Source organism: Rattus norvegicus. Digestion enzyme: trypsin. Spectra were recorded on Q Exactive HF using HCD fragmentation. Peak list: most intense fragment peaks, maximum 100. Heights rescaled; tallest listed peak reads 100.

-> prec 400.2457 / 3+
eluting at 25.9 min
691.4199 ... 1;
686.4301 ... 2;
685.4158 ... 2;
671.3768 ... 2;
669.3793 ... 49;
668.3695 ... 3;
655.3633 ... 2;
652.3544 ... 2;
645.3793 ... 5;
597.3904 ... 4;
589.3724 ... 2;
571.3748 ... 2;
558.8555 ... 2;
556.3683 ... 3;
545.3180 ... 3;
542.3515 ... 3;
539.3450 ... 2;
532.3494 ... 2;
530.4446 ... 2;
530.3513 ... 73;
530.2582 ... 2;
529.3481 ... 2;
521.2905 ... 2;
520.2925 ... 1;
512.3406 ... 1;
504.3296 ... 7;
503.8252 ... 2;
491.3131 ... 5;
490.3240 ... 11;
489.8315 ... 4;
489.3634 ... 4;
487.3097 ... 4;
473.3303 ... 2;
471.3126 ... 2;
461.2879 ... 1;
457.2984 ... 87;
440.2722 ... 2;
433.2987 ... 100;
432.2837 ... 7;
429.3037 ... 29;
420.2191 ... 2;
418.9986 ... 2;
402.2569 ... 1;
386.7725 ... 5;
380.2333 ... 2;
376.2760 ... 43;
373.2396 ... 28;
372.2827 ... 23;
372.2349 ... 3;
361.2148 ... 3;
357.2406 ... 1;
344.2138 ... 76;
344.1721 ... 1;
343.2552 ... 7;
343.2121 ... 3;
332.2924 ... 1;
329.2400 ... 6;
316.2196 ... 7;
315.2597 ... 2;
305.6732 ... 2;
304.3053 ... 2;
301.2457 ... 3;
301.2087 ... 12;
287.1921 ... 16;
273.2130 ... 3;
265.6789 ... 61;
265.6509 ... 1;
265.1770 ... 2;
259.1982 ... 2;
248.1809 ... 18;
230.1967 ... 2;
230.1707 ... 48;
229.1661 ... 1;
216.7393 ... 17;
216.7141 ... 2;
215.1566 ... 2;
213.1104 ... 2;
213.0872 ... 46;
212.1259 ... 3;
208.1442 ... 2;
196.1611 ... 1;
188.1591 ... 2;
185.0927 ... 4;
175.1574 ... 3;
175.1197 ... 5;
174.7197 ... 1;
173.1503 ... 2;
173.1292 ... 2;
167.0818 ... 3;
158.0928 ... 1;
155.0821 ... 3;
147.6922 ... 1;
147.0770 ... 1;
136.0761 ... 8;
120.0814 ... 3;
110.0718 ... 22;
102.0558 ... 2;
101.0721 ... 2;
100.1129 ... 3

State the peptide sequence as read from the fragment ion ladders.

Converting the precursor at m/z 400.2457 (3+) to neutral mass gives 1197.715 Da.

Take water plus a proton (19.018) as the start and read the y series from the C-terminus:
y1 376.2760: +357.2582 = K(+229.16)
y2 433.2987: +57.0227 = G
y3 530.3513: +97.0526 = P
y4 645.3793: +115.0280 = D
Difference between MH+ and the last y ion: 553.34 = residues left unassigned

For the b series, read from the N-terminus and start from a proton (1.007):
b1 344.2138: +343.2065 = N with the terminal +229.16
b2 457.2984: +113.0846 = L/I
b4 669.3793: +212.0809 = maybe D + P; order not shown
Last b -> MH+ - H2O (whole peptide): 511.33 = residues left unassigned

From b 457.2984, y 645.3793 and the neutral mass: 97.05 = P

This spectrum was matched to (+229.16)-NLPDPGK(+229.16), which has a computed mass of 1197.712 Da. The steps do not tell L from I, so the letters chosen there are not shown by the ladders.

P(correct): 98%
Fragment ions: 155.0821 -> int PG; 185.0927 -> int PD-CO; 213.0872 -> int PD; 230.1707 -> tag ion; 265.6789 -> y3 2+; 316.2196 -> a1; 344.2138 -> b1; 376.2760 -> y1; 429.3037 -> a2; 433.2987 -> y2; 440.2722 -> b2-NH3; 457.2984 -> b2; 512.3406 -> y3-H2O; 530.3513 -> y3; 645.3793 -> y4; 652.3544 -> b4-NH3; 669.3793 -> b4